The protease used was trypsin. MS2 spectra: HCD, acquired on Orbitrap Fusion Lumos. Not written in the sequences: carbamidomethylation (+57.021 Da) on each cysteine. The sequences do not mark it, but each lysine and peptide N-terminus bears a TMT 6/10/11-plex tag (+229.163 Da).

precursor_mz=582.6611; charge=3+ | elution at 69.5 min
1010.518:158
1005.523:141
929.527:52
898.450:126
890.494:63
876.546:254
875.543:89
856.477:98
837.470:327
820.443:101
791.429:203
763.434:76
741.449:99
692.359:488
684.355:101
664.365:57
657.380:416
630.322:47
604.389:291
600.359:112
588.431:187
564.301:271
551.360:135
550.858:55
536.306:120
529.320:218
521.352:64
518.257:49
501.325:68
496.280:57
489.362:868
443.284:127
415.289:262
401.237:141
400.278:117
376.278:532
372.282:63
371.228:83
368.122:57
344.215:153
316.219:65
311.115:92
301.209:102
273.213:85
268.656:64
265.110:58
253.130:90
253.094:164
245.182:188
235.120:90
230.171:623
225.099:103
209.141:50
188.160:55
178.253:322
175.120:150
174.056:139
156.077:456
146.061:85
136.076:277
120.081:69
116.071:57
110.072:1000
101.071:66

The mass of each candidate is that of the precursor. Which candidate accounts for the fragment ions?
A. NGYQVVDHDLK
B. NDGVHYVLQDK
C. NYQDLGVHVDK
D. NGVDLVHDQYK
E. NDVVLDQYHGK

The answer is NGYQVVDHDLK, option A. The counts of b and y ions that match are 14 for A, 3 for B, 2 for C, 3 for D and 3 for E.

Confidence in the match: secure, 99%
Peak annotations:
* 110.072 = immonium H
* 489.362 = y2
* 230.171 = whole tag
* 376.278 = y1
* 692.359 = b4
* 604.389 = y3
* 136.076 = immonium Y
* 564.301 = b3
* 791.429 = b5
* 245.182 = y2^2+
* 253.094 = int. DH
* 344.215 = b1
* 1005.523 = b7
* 401.237 = b2
* 536.306 = a3
* 225.099 = int. DH-CO
* 741.449 = y4
* 856.477 = y5
* 371.228 = y4^2+
* 763.434 = a5
* 101.071 = immonium Q
* 316.219 = a1
* 890.494 = b6
* 664.365 = y9-H2O^2+
* 368.122 = int. DHD